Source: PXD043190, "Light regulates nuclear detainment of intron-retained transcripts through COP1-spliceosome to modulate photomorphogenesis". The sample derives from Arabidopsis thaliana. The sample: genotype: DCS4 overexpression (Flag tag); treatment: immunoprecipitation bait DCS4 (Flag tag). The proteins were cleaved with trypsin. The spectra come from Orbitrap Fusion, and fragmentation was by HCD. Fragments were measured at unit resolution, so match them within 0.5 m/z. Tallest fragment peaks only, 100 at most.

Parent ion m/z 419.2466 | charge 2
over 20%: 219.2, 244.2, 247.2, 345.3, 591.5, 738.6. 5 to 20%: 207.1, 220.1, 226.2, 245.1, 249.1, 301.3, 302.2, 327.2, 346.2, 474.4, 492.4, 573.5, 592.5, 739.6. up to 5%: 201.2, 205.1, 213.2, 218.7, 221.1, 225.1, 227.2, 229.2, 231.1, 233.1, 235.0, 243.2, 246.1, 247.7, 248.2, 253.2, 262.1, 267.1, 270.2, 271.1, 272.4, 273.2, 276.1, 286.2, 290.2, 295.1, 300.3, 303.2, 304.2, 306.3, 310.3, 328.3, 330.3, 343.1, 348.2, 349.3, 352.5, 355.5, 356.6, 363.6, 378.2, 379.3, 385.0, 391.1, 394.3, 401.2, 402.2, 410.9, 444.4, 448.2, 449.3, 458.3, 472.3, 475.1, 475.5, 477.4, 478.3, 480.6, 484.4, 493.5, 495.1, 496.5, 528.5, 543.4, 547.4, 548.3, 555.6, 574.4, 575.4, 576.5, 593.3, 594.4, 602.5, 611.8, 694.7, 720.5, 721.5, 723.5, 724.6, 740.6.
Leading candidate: VFVFTPK (prob. 99%)
Mods: none
Chemical formula: C43H64N8O9
Calculated monoisotopic mass: 836.4796 Da
Share of listed intensity explained: 63%
Bond coverage: 5 of 6
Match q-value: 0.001
Order not fixed by the main ion series: P6-K7
Interpreted peaks: 219.2 a2; 226.2 y2-H2O; 229.2 b2-H2O; 244.2 y2; 247.2 b2; 345.3 y3; 474.4 y4-H2O; 492.4 y4; 573.5 y5-H2O; 591.5 y5; 592.5 y5 13C; 720.5 y6-H2O; 738.6 y6; 739.6 y6 13C